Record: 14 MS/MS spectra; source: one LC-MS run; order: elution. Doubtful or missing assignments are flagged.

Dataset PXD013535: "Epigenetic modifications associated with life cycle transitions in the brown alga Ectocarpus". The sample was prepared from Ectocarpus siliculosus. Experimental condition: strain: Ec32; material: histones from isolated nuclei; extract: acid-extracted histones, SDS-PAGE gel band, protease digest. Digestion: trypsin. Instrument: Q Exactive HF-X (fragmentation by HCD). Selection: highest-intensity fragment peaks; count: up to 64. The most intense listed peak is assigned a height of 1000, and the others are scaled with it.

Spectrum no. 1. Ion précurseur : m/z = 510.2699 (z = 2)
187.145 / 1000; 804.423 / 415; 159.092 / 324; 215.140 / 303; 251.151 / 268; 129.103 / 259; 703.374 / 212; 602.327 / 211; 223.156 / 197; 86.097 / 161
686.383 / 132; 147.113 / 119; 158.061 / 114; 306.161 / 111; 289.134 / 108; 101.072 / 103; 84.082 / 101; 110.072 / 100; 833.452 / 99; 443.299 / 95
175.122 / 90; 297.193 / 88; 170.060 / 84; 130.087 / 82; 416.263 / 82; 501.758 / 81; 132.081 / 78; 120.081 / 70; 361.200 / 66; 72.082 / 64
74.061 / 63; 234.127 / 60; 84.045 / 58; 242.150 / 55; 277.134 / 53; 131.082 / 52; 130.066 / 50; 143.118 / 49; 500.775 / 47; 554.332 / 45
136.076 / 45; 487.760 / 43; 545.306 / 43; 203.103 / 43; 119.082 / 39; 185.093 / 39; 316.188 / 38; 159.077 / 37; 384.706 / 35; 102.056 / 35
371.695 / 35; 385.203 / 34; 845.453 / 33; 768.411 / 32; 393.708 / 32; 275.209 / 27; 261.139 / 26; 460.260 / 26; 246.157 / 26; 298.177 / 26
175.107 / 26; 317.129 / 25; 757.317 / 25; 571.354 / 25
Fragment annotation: 84.045 imm Q-NH3, 84.082 imm K-NH3, 101.072 imm Q, 120.081 imm F, 129.103 y1-H2O, 130.087 y1-NH3, 147.113 y1, 159.092 imm W, 275.209 y2, 306.161 a2, 443.299 y4, 501.758 p-NH3++, 554.332 y5-NH3, 571.354 y5, 686.383 y6, 833.452 y7
Proposed peptide: WFDQPAKK - high, 95%
Formula: C49H70N12O12
Mass error: +1.6 ppm
From protein: 60S ribosomal protein L13 (Esi_0084_0036, D7G7K6)
Cleavage: one end was not made by the enzyme

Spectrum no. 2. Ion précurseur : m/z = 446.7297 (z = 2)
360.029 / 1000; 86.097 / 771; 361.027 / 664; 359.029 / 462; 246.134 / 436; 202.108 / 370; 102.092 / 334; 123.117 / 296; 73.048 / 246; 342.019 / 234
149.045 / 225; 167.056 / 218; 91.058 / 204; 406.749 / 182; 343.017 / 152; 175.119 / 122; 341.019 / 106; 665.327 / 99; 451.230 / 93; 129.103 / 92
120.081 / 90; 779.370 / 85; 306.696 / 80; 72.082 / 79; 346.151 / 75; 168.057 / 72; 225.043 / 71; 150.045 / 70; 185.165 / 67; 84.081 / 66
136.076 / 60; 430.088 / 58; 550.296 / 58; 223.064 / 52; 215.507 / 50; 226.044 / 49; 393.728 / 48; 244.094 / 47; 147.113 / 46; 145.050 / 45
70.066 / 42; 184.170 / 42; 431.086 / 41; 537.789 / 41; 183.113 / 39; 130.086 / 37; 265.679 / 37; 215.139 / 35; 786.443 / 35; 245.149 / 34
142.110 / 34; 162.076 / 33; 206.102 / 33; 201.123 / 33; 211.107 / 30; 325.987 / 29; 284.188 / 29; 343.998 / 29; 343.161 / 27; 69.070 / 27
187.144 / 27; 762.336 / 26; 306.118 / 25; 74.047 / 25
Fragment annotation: 72.082 imm V, 86.097 imm L/I, 120.081 imm F, 175.119 y1, 211.107 b2-NH3, 343.161 b3, 451.230 y3, 550.296 y4, 665.327 y5, 762.336 y6-NH3, 779.370 y6
Proposed peptide: INDVFER - moderate, 80%

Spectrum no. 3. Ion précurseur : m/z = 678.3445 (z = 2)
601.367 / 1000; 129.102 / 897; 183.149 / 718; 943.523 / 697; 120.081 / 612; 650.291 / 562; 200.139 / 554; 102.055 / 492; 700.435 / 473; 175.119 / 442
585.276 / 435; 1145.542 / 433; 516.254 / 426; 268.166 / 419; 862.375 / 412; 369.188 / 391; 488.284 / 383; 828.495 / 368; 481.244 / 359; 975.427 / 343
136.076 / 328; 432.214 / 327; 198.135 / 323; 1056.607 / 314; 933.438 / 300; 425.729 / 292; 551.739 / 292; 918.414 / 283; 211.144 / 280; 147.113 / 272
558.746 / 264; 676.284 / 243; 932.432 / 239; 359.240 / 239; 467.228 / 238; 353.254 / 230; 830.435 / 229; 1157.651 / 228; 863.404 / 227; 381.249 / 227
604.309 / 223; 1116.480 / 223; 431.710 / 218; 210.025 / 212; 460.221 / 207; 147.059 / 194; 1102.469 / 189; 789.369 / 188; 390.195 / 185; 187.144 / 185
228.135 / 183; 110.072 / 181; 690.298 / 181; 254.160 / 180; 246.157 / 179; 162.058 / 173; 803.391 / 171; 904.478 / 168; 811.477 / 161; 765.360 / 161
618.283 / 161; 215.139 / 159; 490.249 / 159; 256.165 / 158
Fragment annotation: 102.055 imm E, 175.119 y1, 183.149 a2, 211.144 b2, 268.166 b3, 353.254 a4, 381.249 b4, 618.283 y5, 975.427 y8, 1145.542 y10
Proposed peptide: PLGLLEDADQER - high, 85%
Formula: C57H94N16O22
Mass error: +1.2 ppm
Cleavage: one end was not made by the enzyme

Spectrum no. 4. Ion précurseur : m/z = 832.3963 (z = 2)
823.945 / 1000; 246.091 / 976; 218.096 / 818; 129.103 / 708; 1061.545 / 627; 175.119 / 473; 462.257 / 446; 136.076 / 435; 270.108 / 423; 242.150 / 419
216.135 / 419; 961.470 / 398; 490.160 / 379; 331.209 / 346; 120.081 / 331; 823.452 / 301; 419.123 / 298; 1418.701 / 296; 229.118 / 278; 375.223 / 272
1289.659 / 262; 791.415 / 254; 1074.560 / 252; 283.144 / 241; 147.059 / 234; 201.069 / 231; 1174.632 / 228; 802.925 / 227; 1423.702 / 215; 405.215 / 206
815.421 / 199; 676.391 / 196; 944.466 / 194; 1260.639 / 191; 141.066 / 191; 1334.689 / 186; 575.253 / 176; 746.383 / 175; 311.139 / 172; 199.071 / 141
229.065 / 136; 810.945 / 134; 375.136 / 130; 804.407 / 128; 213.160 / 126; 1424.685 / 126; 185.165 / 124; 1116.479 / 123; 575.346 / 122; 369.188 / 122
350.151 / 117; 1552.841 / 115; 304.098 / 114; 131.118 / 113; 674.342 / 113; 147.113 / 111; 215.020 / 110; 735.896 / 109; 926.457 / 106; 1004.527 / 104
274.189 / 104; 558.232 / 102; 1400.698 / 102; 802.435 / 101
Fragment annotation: 218.096 a2, 229.118 y2-H2O, 246.091 b2, 375.136 b3, 375.223 y3, 419.123 C(pam)ED internal, 462.257 y4, 490.160 b4, 575.346 y5, 676.391 y6, 791.415 y7, 1004.527 y9, 1061.545 y10, 1174.632 y11, 1289.659 y12, 1400.698 y13-H2O, 1418.701 y13
Proposed peptide: AC(pam)EDLGNVDTLSKEV - moderate, 75%

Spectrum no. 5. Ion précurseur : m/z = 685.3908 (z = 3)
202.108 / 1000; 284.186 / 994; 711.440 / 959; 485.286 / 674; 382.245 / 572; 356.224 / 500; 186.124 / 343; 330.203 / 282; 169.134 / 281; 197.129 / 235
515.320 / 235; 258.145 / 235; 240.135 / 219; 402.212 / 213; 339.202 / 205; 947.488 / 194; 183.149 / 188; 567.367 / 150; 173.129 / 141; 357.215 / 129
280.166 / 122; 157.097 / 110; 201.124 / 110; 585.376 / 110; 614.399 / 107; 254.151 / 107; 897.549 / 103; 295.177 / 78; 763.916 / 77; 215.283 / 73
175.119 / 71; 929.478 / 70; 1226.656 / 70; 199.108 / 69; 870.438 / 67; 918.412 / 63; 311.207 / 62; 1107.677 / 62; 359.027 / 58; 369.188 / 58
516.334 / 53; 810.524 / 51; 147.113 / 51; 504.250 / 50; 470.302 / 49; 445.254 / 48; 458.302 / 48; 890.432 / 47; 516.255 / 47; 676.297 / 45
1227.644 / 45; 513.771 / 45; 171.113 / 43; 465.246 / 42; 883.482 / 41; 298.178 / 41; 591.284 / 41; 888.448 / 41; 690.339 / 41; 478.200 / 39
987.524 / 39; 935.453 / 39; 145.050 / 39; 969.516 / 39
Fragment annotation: 157.097 b2, 240.135 b3-H2O, 254.151 PVG internal, 258.145 b3, 280.166 SPI-H2O internal, 298.178 SPI internal, 330.203 y3, 339.202 b4-H2O, 356.224 y7++, 357.215 b4, 382.245 PVGK internal, 458.302 y4, 465.246 b9-H2O++, 470.302 b5, 478.200 DM(ox)KS internal, 504.250 IDM(ox)K internal, 513.771 b10-H2O++, 515.320 y5, 711.440 y7, 897.549 y9, 929.478 b9-H2O, 947.488 b9, 1107.677 y11, 1226.656 b12-H2O, 1227.644 b12-NH3
Proposed peptide: GVTVIDM(ox)KSPISVPVGKPTL - very high, 99%
Formula: C92H160N22O28S
Mass error: +0.6 ppm
From protein: ATP synthase subunit beta, chloroplastic (atpB, D1J7B4)
Cleavage: one end was not made by the enzyme

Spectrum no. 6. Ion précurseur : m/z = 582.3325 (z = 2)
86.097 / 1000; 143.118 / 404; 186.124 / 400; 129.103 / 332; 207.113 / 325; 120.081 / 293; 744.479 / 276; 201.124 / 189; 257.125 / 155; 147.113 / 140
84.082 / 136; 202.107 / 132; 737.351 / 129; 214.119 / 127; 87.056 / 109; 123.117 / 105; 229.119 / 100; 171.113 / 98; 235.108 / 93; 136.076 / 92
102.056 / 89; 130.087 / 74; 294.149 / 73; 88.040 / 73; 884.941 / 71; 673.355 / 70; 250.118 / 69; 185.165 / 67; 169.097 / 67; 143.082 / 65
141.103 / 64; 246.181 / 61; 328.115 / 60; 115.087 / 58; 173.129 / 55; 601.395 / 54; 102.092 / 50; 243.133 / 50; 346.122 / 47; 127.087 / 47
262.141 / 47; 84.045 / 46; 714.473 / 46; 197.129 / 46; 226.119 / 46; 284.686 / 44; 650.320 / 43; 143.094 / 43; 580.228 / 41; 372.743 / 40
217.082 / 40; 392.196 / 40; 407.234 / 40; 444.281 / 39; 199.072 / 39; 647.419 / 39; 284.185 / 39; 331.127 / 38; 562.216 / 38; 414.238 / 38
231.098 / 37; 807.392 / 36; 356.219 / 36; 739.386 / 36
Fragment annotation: 86.097 imm L/I, 87.056 imm N, 115.087 a2, 120.081 imm F, 136.076 imm Y, 143.082 b2, 257.125 b3, 372.743 y6++, 647.419 y5, 744.479 y6
Proposed peptide: AANYPVLIRF - very low, 35%

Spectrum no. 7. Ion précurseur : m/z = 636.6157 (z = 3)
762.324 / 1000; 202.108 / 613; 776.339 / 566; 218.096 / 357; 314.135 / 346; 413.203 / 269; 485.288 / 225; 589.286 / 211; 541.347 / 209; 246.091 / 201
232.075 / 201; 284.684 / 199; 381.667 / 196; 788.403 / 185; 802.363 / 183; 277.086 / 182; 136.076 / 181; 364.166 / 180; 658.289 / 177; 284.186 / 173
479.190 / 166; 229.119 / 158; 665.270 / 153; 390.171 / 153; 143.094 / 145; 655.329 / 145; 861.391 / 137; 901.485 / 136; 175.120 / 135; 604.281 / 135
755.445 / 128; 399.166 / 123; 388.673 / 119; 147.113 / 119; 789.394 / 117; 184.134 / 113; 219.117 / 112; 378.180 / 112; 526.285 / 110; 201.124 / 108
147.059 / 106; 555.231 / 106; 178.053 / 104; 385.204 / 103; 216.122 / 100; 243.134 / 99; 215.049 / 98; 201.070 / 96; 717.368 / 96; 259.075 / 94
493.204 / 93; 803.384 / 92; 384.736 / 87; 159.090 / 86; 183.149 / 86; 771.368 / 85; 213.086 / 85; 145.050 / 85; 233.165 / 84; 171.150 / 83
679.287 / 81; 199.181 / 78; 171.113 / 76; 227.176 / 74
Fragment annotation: 147.113 y1, 159.090 imm W, 218.096 a2, 246.091 b2, 314.135 PTD internal, 364.166 y3, 381.667 y6++, 390.171 LEM(ox) internal, 399.166 PWD internal, 413.203 PTDV internal, 479.190 y4, 526.285 PTDVL internal, 655.329 PTDVLE internal, 658.289 b6, 665.270 y5, 762.324 y6, 771.368 b7, 861.391 y7
Proposed peptide: AC(pam)PTDVLEM(ox)VPWDGC(cam)K - moderate, 75%

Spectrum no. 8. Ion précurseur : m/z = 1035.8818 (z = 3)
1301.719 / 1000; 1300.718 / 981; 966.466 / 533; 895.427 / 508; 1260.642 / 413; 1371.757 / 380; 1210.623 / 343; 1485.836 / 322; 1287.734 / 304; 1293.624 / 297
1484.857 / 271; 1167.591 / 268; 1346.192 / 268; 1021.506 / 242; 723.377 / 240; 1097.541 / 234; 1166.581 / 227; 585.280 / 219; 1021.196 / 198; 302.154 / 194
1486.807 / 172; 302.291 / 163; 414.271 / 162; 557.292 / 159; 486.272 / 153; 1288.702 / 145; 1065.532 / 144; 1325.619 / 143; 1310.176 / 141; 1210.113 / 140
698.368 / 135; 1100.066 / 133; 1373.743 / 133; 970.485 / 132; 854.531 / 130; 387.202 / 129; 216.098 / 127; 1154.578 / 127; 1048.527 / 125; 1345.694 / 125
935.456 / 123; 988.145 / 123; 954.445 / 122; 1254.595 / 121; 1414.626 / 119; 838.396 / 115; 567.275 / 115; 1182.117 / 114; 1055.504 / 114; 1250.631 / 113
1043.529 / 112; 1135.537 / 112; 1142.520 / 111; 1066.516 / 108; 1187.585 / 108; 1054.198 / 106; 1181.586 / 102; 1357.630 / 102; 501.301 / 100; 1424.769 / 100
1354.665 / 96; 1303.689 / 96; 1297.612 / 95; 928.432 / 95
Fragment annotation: 302.154 b3, 414.271 y4, 486.272 b5, 501.301 y5, 1043.529 y18++, 1100.066 y19++, 1181.586 y20++, 1210.113 y21++, 1210.623 y21++ iso1, 1260.642 y22++, 1287.734 y12, 1310.176 y23++, 1345.694 y24++, 1346.192 b24++, 1424.769 y13
Proposed peptide: VAMLAVTGYLFAEQWHPLYDGKLSPGLK with an M+1 precursor - high, 90%
Formula: C147H222N34O38S
From protein: Light harvesting complex protein (LHCP29, D7FPU8)

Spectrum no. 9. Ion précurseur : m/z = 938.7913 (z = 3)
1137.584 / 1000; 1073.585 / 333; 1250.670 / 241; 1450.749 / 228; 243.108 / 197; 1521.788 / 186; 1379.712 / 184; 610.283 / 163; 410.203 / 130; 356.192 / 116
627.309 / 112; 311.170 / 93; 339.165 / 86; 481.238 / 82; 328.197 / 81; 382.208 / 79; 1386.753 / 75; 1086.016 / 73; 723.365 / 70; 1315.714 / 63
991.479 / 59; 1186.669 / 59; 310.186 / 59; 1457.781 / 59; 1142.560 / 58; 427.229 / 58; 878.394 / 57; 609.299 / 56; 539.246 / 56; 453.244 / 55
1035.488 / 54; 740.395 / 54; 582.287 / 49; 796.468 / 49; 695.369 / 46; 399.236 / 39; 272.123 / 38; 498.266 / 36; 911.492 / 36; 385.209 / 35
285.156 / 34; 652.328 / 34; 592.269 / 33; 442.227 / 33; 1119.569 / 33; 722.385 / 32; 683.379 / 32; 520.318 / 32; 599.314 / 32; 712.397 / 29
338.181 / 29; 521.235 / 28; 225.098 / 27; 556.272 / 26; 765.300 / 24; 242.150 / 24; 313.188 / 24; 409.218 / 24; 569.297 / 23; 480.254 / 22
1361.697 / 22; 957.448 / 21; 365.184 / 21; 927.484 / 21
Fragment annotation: 556.272 y9++, 957.448 y16++, 1035.488 y18++, 1086.016 y19++, 1142.560 y20++
Proposed peptide: TNNSLLTGVC(cam)EESALLREFLGC(cam)SSR with an M+1 precursor - low, 60%

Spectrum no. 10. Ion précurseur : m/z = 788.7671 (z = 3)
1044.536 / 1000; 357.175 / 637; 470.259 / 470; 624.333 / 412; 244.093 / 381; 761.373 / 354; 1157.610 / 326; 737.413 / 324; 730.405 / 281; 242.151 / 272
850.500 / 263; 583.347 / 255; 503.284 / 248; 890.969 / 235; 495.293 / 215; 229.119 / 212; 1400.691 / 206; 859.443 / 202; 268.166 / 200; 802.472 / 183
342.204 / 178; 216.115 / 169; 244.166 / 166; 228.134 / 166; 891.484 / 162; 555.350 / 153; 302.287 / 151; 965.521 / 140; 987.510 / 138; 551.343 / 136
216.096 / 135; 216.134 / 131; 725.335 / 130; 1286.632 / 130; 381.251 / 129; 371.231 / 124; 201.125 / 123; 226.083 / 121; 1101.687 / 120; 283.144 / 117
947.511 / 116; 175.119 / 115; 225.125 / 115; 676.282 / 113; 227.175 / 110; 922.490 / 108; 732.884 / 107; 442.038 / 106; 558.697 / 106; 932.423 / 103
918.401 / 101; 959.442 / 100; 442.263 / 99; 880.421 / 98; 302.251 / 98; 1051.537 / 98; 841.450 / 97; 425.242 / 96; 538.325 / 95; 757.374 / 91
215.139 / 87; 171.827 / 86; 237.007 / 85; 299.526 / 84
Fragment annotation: 216.096 QD-CO internal, 225.125 b2-NH3, 227.175 LL internal, 228.134 IN internal, 229.119 DL internal, 242.151 b2, 244.093 QD internal, 268.166 LPG internal, 342.204 DLL internal, 357.175 b3, 371.231 y3-NH3, 442.263 a4, 470.259 b4, 495.293 PGIIN internal, 503.284 y4, 555.350 a5, 583.347 b5, 624.333 PGIINE internal, 730.405 y6, 737.413 b7, 841.450 y7-H2O, 850.500 b8, 859.443 y7, 890.969 y16++, 947.511 y17++, 987.510 y8, 1044.536 y9, 1157.610 y10, 1400.691 y12
Proposed peptide: LQDLLPGIINELGQENLDQLK with an M+1 precursor - very high, 99%
Formula: C104H175N27O35
From protein: Nascent polypeptide-associated complex subunit beta (Esi_0063_0123, D7G5C4)

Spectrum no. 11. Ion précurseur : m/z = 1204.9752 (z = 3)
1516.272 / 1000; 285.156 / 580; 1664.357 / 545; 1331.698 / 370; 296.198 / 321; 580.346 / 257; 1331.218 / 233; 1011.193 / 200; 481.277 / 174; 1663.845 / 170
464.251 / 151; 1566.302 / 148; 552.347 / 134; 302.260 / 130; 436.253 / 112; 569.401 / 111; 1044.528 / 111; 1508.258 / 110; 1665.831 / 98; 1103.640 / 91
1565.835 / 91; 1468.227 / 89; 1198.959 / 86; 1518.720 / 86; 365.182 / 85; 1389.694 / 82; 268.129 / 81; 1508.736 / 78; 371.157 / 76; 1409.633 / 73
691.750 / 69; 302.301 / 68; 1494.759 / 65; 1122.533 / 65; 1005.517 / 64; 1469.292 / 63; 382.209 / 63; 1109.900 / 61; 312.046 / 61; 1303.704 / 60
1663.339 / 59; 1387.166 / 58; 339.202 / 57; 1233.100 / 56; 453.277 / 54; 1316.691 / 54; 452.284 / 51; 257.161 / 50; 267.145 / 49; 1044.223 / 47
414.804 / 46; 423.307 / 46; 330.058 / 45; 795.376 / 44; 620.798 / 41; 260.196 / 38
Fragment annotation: 257.161 a3, 260.196 y2, 267.145 b3-H2O, 268.129 b3-NH3, 285.156 b3, 296.198 VPV internal, 365.182 b4-NH3, 371.157 PGTD internal, 382.209 b4, 464.251 b5-NH3, 481.277 b5, 552.347 a6, 569.401 y5, 580.346 b6, 1103.640 y11, 1331.218 y25++, 1516.272 y29++, 1565.835 y30++
Proposed peptide: QGVPVVPGTDGPVTTIEEARDFIEGTGVGYPVIIK with an M+2 precursor - low, 60%

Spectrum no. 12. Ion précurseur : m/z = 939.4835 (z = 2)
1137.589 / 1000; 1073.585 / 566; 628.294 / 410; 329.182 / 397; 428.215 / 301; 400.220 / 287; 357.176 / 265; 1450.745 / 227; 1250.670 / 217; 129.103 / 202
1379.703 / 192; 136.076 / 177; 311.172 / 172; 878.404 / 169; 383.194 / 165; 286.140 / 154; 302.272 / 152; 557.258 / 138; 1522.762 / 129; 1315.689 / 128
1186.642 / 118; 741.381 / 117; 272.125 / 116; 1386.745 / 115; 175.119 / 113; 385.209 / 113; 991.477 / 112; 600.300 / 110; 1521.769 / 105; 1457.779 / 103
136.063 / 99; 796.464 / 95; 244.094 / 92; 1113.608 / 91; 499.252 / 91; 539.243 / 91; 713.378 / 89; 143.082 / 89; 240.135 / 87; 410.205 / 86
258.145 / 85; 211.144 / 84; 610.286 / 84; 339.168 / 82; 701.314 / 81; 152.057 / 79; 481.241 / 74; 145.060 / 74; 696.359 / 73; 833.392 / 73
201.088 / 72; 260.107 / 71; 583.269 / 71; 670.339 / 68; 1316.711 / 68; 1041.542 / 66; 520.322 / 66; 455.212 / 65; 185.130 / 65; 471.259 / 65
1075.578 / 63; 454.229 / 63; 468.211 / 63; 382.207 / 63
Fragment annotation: 129.103 y1-H2O, 136.076 imm Y, 143.082 AA internal, 185.130 LA internal, 201.088 AE internal, 211.144 IP internal, 244.094 b3, 272.125 AAE internal, 286.140 N(deam)GL internal, 329.182 a4, 339.168 b4-H2O, 357.176 b4, 385.209 LAAE internal, 400.220 a5, 410.205 b5-H2O, 428.215 b5, 455.212 IPED internal, 471.259 a6, 481.241 b6-H2O, 499.252 b6, 520.322 y4, 600.300 a7, 610.286 b7-H2O, 628.294 b7, 741.381 b8, 796.464 y6, 1073.585 y9-CH4SO, 1137.589 y9, 1250.670 y10, 1379.703 y11, 1386.745 y12-CH4SO, 1450.745 y12, 1521.769 y13, 1522.762 y13 iso1
Proposed peptide: AN(deam)GLAAEIPEDLYM(ox)LIK - very high, 98%
Formula: C84H136N18O28S
Mass error: +1.7 ppm

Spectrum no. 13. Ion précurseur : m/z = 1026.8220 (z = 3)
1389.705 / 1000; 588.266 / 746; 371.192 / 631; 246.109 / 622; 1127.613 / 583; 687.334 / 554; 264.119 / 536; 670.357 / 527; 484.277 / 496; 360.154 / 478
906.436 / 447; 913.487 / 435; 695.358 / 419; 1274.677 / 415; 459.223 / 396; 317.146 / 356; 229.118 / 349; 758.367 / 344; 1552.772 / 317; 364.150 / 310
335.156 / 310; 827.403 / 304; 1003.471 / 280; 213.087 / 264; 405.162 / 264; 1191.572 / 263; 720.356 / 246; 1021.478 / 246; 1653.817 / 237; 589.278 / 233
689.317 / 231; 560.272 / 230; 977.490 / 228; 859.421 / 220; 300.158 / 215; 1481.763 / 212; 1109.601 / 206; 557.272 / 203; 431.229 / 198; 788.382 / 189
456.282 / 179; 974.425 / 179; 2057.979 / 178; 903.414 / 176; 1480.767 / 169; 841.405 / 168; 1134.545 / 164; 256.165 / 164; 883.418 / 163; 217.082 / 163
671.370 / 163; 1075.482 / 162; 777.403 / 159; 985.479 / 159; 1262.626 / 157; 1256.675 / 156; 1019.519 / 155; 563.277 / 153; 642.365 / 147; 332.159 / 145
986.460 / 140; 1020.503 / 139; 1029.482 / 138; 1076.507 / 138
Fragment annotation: 213.087 PD internal, 217.082 TD internal, 229.118 LD internal, 246.109 y3-H2O, 256.165 b3, 264.119 y3, 317.146 y4-H2O, 335.156 y4, 360.154 PDF internal, 364.150 TFD internal, 371.192 b4, 405.162 TSTD internal, 456.282 a5, 459.223 PDFV internal, 484.277 b5, 588.266 PDFVE internal, 642.365 a6, 670.357 b6, 687.334 PDFVEV internal, 695.358 b12++, 827.403 b14++, 913.487 b8, 1003.471 y10-H2O, 1021.478 y10, 1029.482 b18++, 1109.601 b10-H2O, 1127.613 b10, 1256.675 b11-H2O, 1274.677 b11, 1389.705 b12, 1552.772 b13, 1653.817 b14, 2057.979 b18
Proposed peptide: AALDLWKDITFDYTSTDTPDFVEVATGS - very high, 99%
Formula: C139H204N30O49
Mass error: +1.6 ppm
From protein: Ribulose bisphosphate carboxylase large chain (rbcL, P24313)
Cleavage: one end was not made by the enzyme

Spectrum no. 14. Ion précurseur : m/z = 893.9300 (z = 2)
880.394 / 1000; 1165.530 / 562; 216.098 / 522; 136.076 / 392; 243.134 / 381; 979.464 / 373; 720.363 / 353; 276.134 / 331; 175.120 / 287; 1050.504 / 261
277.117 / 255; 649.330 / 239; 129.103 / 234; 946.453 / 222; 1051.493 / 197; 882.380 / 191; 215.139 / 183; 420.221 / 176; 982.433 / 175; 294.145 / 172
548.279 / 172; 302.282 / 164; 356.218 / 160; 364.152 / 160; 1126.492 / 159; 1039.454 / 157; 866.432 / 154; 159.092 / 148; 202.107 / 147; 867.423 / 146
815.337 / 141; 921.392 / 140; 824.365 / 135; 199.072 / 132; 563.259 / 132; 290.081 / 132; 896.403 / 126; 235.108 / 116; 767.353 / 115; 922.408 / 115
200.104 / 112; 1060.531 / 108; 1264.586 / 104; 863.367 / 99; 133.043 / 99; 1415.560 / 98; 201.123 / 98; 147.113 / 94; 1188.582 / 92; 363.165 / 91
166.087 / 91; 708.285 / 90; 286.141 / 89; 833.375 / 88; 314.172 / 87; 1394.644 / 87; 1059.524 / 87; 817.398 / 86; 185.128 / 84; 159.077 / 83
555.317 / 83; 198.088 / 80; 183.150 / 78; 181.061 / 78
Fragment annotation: 166.087 y1, 215.139 a2, 243.134 b2, 276.134 y2-H2O, 277.117 y2-NH3, 294.145 y2, 356.218 b3, 363.165 y3-H2O, 364.152 y3-NH3, 555.317 b5, 946.453 b8, 1059.524 b9, 1060.531 b9 iso1, 1188.582 b10
Proposed peptide: LELAQFDELEAFSQF - very high, 99%
Formula: C83H119N17O27
Mass error: -0.4 ppm
From protein: ATP synthase subunit alpha, chloroplastic (atpA, D1J797)
Cleavage: one end was not made by the enzyme